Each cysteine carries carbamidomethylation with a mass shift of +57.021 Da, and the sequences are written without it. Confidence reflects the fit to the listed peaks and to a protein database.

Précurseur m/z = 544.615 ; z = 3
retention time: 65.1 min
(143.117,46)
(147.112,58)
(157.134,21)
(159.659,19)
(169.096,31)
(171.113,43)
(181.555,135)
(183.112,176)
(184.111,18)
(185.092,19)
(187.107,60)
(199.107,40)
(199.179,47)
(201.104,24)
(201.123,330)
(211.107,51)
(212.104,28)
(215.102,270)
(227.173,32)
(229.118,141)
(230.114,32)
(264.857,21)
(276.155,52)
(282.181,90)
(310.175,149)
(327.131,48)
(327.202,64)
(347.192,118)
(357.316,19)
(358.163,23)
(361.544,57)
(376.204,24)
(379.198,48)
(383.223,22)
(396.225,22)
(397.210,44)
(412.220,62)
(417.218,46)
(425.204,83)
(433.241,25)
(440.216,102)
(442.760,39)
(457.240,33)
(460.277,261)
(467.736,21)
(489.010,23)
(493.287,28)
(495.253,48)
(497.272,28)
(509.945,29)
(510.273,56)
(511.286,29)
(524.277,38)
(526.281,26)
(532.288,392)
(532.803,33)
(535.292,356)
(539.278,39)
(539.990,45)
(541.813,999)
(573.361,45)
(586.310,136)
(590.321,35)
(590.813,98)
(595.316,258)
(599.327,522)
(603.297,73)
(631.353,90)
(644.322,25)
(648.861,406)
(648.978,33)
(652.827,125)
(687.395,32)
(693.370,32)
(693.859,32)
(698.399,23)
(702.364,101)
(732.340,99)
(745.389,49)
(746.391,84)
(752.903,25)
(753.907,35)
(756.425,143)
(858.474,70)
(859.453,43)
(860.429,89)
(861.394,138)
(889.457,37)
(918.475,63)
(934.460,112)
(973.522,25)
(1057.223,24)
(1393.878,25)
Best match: EVVDP[Oxidation]TKCNLLAEK (more likely than not)
Precursor neutral mass: 1630.823 Da
Labelled peaks: 147.112 y1, 201.123 a2, 211.107 b2-H2O, 229.118 b2, 276.155 y2, 310.175 b3-H2O, 347.192 y3, 425.204 b4-H2O, 460.277 y4, 573.361 y5, 586.310 y10-H2O²⁺, 595.316 y10²⁺, 644.322 y11-NH3²⁺, 652.827 y11²⁺, 687.395 y6, 702.364 y12²⁺

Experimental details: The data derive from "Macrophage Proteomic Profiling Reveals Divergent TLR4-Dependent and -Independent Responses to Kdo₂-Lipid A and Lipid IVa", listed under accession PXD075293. Material from Mus musculus was analysed. Proteolytic enzyme: trypsin. Instrument: LTQ Orbitrap Elite (fragmentation by HCD).